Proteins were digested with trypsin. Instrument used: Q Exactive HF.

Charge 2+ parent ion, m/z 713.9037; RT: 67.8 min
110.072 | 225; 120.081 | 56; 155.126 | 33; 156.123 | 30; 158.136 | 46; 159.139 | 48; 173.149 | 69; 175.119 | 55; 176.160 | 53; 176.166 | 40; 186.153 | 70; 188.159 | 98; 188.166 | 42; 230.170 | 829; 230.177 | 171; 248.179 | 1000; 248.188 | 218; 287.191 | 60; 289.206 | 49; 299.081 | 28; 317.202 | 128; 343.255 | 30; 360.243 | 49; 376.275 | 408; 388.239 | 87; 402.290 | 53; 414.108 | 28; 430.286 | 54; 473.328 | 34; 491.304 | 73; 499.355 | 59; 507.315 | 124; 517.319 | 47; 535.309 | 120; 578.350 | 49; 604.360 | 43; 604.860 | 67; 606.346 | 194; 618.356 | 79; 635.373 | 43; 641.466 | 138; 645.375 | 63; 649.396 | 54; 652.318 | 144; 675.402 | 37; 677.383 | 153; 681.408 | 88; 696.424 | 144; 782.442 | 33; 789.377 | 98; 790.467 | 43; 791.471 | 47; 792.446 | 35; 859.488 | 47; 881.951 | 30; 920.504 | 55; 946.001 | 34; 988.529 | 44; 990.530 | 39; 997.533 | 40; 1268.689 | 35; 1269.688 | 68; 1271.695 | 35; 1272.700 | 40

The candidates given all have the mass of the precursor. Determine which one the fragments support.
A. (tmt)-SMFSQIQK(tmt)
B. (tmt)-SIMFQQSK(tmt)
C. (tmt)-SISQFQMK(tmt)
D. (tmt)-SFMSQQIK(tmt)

C fits best. Looking at matched b and y ions, we get 2 for A, 4 for B, 11 for C and 2 for D.

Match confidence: very strong
Fragment matches: 376.275 -> y1 | 507.315 -> y2 | 635.373 -> y3 | 782.442 -> y4 | 997.533 -> y6 | 317.202 -> b1 | 430.286 -> b2 | 517.319 -> b3 | 645.375 -> b4 | 792.446 -> b5 | 920.504 -> b6 | 289.206 -> a1 | 402.290 -> a2 | 120.081 -> F immonium | 230.170 -> intact tag